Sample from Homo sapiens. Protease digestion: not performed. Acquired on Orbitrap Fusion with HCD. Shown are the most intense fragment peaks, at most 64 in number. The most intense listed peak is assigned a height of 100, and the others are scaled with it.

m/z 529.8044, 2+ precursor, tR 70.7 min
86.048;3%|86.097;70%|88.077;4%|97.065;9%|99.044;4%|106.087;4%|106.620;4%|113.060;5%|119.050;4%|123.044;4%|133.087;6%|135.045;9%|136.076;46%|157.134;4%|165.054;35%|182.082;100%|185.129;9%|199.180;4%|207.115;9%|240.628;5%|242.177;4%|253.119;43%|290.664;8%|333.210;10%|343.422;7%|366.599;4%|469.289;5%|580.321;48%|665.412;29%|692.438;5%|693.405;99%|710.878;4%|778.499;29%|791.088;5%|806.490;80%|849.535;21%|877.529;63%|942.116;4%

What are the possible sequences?
[-17.0265]-QLRAQILAY (98%)

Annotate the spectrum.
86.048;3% ?|86.097;70% immonium L/I|88.077;4% ?|97.065;9% ?|99.044;4% ?|106.087;4% ?|106.620;4% ?|113.060;5% ?|119.050;4% ?|123.044;4% ?|133.087;6% ?|135.045;9% ?|136.076;46% immonium Y|157.134;4% internal LA-CO|165.054;35% ?|182.082;100% y1+|185.129;9% internal LA|199.180;4% ?|207.115;9% b2-H2O+|240.628;5% ?|242.177;4% ?|253.119;43% y2+|290.664;8% b5++|333.210;10% ?|343.422;7% ?|366.599;4% ?|469.289;5% internal LRAQ|580.321;48% b5+|665.412;29% a6+|692.438;5% ?|693.405;99% b6+|710.878;4% ?|778.499;29% a7+|791.088;5% ?|806.490;80% b7+|849.535;21% a8+|877.529;63% b8+|942.116;4% ?

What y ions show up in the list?
y1 and y2.